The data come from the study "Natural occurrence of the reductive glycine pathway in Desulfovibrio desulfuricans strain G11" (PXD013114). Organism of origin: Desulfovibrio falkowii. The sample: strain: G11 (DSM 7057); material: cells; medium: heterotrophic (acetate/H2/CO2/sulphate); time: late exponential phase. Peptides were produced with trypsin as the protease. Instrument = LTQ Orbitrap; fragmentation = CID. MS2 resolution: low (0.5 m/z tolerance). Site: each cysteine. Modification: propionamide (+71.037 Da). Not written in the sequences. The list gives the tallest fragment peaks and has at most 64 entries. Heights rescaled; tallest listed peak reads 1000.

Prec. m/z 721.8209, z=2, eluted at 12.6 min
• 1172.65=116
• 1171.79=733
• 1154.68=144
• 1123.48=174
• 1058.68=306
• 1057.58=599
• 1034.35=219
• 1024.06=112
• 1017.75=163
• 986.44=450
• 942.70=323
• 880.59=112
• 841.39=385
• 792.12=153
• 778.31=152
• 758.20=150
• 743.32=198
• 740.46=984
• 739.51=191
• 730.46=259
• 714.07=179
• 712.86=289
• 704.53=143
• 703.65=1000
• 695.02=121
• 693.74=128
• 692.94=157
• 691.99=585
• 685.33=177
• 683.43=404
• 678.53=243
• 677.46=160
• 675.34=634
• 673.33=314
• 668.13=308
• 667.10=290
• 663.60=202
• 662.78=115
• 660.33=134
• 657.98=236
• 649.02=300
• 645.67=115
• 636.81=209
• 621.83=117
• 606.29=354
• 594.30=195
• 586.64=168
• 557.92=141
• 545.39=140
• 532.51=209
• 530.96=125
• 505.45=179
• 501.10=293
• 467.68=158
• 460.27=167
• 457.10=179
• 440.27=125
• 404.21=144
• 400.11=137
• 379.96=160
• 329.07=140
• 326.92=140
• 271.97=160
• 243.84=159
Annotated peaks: b2 or y2 271.97, y3 329.07, y4 400.11, y5-17 440.27, y5 457.10, b4 501.10, y12^2 or y6 586.64, y13^2 673.33, a6 675.34, y7 683.43, b6-18 685.33, b6 703.65, b6 13C 704.53, prec-18^2 712.86, y8 740.46, b7-17 743.32, y9 841.39, y10 942.70, b9 986.44, y11 1057.58, y11 13C 1058.68, y12 1171.79, y12 13C 1172.65
Call: PCNDTTGPEGAGPR
Estimated probability: 99%
Chemical formula: C57H91N19O23S
Monoisotopic mass: 1441.6256 Da
Mass error: +1.1 ppm
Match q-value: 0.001
Organism: Desulfovibrio falkowii
Neutral mass: 1441.627 Da
Residues the ladder does not order: P8-E9, G12-R14